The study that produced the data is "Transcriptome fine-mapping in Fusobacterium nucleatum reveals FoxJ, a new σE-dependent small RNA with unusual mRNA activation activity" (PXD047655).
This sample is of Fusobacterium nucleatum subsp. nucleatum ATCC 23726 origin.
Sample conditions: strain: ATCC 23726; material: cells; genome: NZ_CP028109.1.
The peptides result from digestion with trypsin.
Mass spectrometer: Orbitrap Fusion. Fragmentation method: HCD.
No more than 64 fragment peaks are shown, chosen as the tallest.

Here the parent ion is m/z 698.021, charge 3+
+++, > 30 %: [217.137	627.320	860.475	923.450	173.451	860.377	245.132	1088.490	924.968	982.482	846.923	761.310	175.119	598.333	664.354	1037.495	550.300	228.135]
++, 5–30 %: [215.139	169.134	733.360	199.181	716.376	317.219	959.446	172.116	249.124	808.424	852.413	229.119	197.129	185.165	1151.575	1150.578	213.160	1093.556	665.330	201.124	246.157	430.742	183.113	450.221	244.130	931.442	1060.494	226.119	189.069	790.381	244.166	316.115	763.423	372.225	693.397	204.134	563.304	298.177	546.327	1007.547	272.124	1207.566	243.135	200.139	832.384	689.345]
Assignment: KDGVLNPDGLRFDDEFVR (firm, 99%)
Formula: C92H142N26O30
Monoisotopic mass: 2091.0385 Da
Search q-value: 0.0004
Species: Fusobacterium nucleatum
Stretches of unproven order: G3-V4, P7-D8, G9-D13, E15-V17
Fragment assignments: {"y_1": 175.119, "b_2-H2O": 226.119, "b_2": 244.130, "int. DGV": 272.124, "y_4": 550.300, "y_10 2+": 627.320, "y_5": 665.330, "y_12 2+": 733.360, "y_13 2+": 790.381, "y_14 2+": 846.923, "y_16 2+": 924.968, "y_17 2+": 982.482}
Probably co-isolated: SDDRTGEVVEFPVTLDTSK, charge 3, m/z 699.01; its peaks: y_4 450.221, y_5 563.304, y_6 664.354, b_7 761.310, y_7 763.423, b_8 860.377, y_8 860.475, b_9 959.446, y_9 1007.547, b_10 1088.490